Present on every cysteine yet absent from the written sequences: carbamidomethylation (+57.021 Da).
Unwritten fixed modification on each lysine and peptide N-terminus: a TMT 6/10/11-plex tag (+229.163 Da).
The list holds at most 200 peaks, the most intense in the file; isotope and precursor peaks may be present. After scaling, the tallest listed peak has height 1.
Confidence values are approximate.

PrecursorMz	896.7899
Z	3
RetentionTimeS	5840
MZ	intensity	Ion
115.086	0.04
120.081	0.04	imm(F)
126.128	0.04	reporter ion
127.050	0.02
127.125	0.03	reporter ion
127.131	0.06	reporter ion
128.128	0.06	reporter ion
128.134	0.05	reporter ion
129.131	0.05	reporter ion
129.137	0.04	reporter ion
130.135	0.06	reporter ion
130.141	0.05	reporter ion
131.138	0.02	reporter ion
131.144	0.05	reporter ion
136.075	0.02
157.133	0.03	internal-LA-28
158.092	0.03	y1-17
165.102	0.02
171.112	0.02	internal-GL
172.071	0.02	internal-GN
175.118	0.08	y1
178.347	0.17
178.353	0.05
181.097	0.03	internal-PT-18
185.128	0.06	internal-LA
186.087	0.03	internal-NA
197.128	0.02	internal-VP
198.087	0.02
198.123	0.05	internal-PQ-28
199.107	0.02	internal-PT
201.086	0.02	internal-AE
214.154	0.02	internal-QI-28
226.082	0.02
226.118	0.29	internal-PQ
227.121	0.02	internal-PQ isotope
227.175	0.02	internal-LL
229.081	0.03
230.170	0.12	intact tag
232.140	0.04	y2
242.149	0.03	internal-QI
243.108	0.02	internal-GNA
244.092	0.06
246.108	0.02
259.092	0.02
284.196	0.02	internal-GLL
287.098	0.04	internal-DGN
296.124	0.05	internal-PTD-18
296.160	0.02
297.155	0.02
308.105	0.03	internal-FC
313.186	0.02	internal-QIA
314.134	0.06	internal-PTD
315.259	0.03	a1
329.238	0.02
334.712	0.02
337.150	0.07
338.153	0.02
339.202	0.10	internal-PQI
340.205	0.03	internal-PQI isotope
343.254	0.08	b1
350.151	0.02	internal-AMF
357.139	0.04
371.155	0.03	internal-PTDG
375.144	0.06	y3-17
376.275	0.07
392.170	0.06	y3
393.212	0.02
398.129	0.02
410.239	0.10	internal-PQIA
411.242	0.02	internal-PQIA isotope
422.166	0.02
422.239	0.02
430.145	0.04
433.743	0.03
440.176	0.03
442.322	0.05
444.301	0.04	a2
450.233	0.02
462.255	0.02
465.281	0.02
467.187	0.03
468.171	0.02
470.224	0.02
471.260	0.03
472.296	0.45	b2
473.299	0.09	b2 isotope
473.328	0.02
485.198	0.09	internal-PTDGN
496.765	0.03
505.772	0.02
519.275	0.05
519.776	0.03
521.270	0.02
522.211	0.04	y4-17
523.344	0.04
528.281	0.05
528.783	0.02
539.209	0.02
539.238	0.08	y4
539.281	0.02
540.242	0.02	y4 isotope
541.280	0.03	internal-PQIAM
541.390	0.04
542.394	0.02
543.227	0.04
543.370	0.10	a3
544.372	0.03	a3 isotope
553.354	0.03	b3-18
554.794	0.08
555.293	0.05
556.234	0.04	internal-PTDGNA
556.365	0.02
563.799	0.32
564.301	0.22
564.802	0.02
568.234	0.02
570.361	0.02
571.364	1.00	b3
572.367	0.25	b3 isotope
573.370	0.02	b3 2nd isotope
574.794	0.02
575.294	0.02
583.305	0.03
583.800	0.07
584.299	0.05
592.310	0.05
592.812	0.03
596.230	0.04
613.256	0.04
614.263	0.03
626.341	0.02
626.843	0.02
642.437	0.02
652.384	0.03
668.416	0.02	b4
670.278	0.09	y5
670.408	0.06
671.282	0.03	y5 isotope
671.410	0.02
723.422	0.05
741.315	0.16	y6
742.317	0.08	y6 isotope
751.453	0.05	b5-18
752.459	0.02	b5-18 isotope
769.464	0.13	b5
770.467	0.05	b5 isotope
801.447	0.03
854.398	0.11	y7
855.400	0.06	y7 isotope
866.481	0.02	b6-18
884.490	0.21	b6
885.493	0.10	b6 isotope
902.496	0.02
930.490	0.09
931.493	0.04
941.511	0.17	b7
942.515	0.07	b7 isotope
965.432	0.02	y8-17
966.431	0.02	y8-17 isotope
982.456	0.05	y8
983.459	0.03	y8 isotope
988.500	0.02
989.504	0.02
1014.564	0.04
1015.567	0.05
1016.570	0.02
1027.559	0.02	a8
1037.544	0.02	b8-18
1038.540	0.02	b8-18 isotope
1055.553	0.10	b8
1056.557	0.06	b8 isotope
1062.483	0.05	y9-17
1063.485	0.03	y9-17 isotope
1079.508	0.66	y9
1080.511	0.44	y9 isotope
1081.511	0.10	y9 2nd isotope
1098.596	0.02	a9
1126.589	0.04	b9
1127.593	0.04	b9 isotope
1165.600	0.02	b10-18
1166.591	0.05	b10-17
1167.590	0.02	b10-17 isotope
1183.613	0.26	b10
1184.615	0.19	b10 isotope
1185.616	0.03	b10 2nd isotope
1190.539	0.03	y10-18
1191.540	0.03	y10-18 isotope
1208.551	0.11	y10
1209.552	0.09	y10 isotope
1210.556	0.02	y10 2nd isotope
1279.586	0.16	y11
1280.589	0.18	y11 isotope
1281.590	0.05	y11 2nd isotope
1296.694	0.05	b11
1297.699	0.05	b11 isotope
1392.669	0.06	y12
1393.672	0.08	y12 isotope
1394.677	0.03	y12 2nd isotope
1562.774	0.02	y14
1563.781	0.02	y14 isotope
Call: LEVPTDGNAGLLAEPQIAMFCGR (0.99)
PTMs: only the fixed ones; Elemental formula: C114[13C]4H191N30[15N]O36S2; Error: -5.0 ppm; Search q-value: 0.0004; Protein match: Amyloid-beta precursor protein (APP, P05067); Peptide ends: one end was not made by the enzyme

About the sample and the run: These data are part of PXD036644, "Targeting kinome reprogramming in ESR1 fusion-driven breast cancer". Organisms in this study: Homo sapiens and Mus musculus. Sample details: material: patient-derived xenograft tumor; clinical group: ER-positive breast cancer; fraction: 05. The enzyme used for digestion was trypsin. Recorded with HCD fragmentation (instrument: LTQ Orbitrap).